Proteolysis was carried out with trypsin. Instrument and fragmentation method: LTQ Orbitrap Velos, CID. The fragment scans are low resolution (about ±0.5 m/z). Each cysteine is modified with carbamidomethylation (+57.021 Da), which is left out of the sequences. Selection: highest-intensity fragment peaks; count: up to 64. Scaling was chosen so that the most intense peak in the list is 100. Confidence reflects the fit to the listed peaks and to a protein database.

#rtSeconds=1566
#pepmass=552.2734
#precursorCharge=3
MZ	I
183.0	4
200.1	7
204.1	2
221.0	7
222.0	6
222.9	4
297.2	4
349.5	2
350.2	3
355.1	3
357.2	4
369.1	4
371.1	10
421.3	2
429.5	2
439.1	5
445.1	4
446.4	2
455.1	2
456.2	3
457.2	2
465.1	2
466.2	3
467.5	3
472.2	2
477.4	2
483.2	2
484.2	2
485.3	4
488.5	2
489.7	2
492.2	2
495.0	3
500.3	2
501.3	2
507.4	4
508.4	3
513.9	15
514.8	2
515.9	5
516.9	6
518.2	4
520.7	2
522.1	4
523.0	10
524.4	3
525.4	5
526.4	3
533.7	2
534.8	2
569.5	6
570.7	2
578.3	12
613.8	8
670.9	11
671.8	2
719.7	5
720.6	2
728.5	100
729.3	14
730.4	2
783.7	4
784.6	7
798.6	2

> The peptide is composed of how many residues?
The peptide is 16 residues long.

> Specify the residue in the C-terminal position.
K, that is, lysine.

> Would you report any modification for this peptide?
Modifications to report: none.

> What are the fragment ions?
b2+ = 200.1 | y10++ = 513.9 | y15-H2O+++ or y15-NH3+++ = 523.0 | y11++ = 578.3 | y12++ = 613.8 | y13++ = 670.9 | y14++ = 728.5

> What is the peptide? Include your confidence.
#1 AQDNAEGGAVRPDQVK (confident, 99%)

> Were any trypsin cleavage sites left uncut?
The peptide contains none.

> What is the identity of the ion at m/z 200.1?
The annotation at m/z 200.1 is b2+, which stands for the first 2 residues (AQ), charge 1+.

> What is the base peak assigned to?
The peak at m/z 728.5 is the ion y14++, which here means the last 14 residues (DNAEGGAVRPDQVK), charge 2+.